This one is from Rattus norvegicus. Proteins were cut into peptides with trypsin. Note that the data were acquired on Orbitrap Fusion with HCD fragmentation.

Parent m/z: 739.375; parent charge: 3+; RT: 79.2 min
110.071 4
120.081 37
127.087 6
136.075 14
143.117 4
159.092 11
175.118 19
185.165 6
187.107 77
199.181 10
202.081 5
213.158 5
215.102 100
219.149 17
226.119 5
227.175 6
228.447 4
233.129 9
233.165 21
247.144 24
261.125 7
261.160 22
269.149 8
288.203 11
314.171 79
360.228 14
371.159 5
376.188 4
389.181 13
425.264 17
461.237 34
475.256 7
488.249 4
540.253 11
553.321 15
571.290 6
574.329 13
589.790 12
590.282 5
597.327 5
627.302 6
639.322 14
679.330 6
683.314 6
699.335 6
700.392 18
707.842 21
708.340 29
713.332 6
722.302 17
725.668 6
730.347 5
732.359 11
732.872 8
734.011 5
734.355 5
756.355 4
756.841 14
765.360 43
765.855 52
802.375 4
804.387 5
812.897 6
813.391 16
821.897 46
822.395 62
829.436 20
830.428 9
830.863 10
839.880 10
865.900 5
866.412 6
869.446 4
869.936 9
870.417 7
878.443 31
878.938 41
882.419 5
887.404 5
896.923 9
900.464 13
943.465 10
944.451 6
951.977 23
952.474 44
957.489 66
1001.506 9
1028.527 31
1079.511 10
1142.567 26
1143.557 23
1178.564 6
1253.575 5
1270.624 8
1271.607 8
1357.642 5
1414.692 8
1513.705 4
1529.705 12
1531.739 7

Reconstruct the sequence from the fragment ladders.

The precursor at m/z 739.375, charge 3+, has a neutral mass of 2215.103 Da.

y series, C-terminal residue first, counted from water plus a proton (19.018):
y1 175.118: +156.100 = R
y2 288.203: +113.085 = L/I
y3 425.264: +137.061 = H
y4 553.321: +128.057 = Q
y5 700.392: +147.071 = F
y6 829.436: +129.044 = E
y7 900.464: +71.028 = A
y8 957.489: +57.025 = G
y9 1028.527: +71.038 = A
y10 1142.567: +114.040 = N
y11 1270.624: +128.057 = Q
y12 1357.642: +87.018 = S
y14 1529.705: +172.063 = possibly D + G (order not shown)
Last y ion to MH+: 686.41 = residues not identified by this step

b ladder (N-terminus first), start = proton (1.007):
b2 215.102: +214.095 = possibly D + V (order not shown)
b3 314.171: +99.069 = V
b4 461.237: +147.066 = F
b5 574.329: +113.092 = L/I

Given the precursor mass, the b ion at 574.329 and the y ion at 1529.705 break bonds that are 113.08 apart: L/I

From these steps alone: [gap 214.095]VFLL[gap 172.063]SQNAGAEFQHLR. Read L as L or I.

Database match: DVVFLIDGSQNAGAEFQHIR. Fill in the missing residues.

The gap of 214.095 is DV, calculated 214.095.
The gap of 172.063 is DG, calculated 172.048.
The peptide's calculated mass is 2215.102 Da.

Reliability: 0.99
Peaks accounted for: {"y_1": 175.118, "y_2": 288.203, "y_3": 425.264, "y_4": 553.321, "y_5": 700.392, "y_6": 829.436, "y_7": 900.464, "y_8": 957.489, "y_9": 1028.527, "y_10": 1142.567, "y_11": 1270.624, "y_12": 1357.642, "y_12^2+": 679.330, "y_13": 1414.692, "y_13^2+": 707.842, "y_14": 1529.705, "y_14^2+": 765.360, "y_15^2+": 821.897, "y_16^2+": 878.443, "y_17^2+": 951.977, "y_18^2+": 1001.506, "b_2": 215.102, "b_3": 314.171, "b_4": 461.237, "b_5": 574.329, "y_11-NH3^2+": 627.302, "y_13-NH3^2+": 699.335, "y_14-H2O^2+": 756.355, "y_14-NH3^2+": 756.841, "y_15-H2O^2+": 812.897, "y_15-NH3^2+": 813.391, "y_16-H2O^2+": 869.446, "y_16-NH3^2+": 869.936, "y_17-NH3^2+": 943.465, "a_2": 187.107, "int. LI-CO": 199.181, "int. VF-CO": 219.149, "int. LI": 227.175, "int. FL-CO": 233.165, "int. VF": 247.144, "int. FL": 261.160, "int. VFL": 360.228, "imm H": 110.071, "imm F": 120.081, "y_13^2+ isotope": 708.340, "y_14^2+ isotope": 765.855, "y_15^2+ isotope": 822.395, "y_16^2+ isotope": 878.938, "y_17^2+ isotope": 952.474}